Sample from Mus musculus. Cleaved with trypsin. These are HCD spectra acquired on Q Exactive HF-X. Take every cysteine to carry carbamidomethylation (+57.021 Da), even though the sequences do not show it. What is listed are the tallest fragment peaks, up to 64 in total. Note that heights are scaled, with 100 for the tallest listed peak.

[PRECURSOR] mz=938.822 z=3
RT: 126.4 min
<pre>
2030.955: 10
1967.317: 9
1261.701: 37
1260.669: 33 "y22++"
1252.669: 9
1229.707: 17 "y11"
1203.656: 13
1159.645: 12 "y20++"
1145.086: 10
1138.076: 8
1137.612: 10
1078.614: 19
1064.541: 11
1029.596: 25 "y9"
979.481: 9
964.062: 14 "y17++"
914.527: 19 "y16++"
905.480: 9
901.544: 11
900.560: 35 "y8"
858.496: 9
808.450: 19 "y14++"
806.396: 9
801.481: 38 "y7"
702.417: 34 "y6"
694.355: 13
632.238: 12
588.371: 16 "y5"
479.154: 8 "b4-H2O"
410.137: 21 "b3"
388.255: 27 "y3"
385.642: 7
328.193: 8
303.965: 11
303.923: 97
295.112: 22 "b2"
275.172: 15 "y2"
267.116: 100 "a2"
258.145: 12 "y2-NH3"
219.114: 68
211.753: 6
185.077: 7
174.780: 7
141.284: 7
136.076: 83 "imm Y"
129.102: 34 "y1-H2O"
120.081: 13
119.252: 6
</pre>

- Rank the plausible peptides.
  YMDSYDIVLVKEESLEVVNSILQK (prob. 99%)